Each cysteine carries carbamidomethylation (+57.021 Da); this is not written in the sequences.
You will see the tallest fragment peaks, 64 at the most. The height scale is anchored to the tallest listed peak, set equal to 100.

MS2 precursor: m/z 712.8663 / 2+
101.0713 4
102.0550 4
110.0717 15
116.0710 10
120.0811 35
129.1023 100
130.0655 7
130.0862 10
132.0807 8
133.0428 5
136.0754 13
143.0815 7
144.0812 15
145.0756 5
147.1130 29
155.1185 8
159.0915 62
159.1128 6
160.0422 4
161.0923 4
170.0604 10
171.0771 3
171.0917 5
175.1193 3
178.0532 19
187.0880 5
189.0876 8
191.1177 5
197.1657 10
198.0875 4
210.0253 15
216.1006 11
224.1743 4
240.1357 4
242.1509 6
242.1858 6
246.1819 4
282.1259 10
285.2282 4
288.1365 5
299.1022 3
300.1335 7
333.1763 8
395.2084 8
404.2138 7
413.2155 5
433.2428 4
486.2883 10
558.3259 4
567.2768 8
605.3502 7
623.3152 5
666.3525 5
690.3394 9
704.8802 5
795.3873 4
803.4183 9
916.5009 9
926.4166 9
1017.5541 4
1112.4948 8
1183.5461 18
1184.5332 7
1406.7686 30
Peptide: KIAWMEVYAGEK
Reliability: 0.99
Mods: none
Precursor error: +0.8 ppm
Backbone bonds with an ion: 6 of 11
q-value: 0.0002
Observed mass: 1423.718 Da
Order not shown by the fragments: K1-I2, A3-M5, E6-V7, G10-E11
Fragment ions:
101.0713 4 ?
102.0550 4 immonium E
110.0717 15 ?
116.0710 10 ?
120.0811 35 ?
129.1023 100 y1-H2O
130.0655 7 ?
130.0862 10 y1-NH3
132.0807 8 ?
133.0428 5 ?
136.0754 13 immonium Y
143.0815 7 ?
144.0812 15 ?
145.0756 5 ?
147.1130 29 y1
155.1185 8 ?
159.0915 62 immonium W
159.1128 6 ?
160.0422 4 ?
161.0923 4 ?
170.0604 10 ?
171.0771 3 ?
171.0917 5 ?
175.1193 3 ?
178.0532 19 ?
187.0880 5 ?
189.0876 8 ?
191.1177 5 ?
197.1657 10 ?
198.0875 4 ?
210.0253 15 ?
216.1006 11 ?
224.1743 4 b2-H2O
240.1357 4 ?
242.1509 6 ?
242.1858 6 b2
246.1819 4 ?
282.1259 10 ?
285.2282 4 a3
288.1365 5 ?
299.1022 3 ?
300.1335 7 ?
333.1763 8 y3
395.2084 8 ?
404.2138 7 y4
413.2155 5 ?
433.2428 4 ?
486.2883 10 ?
558.3259 4 ?
567.2768 8 y5
605.3502 7 ?
623.3152 5 ?
666.3525 5 ?
690.3394 9 ?
704.8802 5 ?
795.3873 4 y7
803.4183 9 ?
916.5009 9 ?
926.4166 9 ?
1017.5541 4 ?
1112.4948 8 ?
1183.5461 18 y10
1184.5332 7 ?
1406.7686 30 ?

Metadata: enzyme=trypsin. For these measurements the instrument was Orbitrap Fusion. Fragment peaks have been charge-reduced to 1+ wherever their charge could be determined.